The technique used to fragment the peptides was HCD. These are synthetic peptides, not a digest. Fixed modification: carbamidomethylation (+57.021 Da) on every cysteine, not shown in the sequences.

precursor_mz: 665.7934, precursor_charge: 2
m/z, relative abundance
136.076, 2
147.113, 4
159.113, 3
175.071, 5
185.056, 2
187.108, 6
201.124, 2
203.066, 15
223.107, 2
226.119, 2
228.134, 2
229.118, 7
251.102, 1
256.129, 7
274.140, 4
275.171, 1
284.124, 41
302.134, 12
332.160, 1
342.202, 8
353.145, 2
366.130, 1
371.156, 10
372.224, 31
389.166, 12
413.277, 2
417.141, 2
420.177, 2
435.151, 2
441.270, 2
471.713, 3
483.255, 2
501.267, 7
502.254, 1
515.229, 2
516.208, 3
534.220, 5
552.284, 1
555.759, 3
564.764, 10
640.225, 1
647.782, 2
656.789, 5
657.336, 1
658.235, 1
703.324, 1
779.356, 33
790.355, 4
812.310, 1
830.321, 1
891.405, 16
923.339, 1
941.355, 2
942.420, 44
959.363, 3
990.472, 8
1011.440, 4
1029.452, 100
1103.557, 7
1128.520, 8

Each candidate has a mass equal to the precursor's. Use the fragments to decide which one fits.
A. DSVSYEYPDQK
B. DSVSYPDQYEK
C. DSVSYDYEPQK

It's C: DSVSYDYEPQK. Per candidate, the matched b and y ions number 12 for A, 11 for B and 16 for C.

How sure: confident, 99%
Peaks accounted for: Imm-Y (136.076), y1 (147.113), internal-SV-CO (159.113), a2 (175.071), b2-H2O (185.056), internal-SV (187.108), b2 (203.066), internal-SY-CO (223.107), internal-PQ (226.119), internal-SY (251.102), a3 (274.140), y2 (275.171), b3-H2O (284.124), b3 (302.134), internal-SYD (366.130), b4-H2O (371.156), y3 (372.224), b4 (389.166), y7 2+ (471.713), y4-H2O (483.255), y4 (501.267), y8 2+ (515.229), b5-H2O (534.220), y9-H2O 2+ (555.759), y9 2+ (564.764), precursor-H2O 2+ (656.789), y6 (779.356), b7-H2O (812.310), b7 (830.321), b8-H2O (941.355), y7 (942.420), b8 (959.363), y8-H2O (1011.440), y8 (1029.452), y9 (1128.520)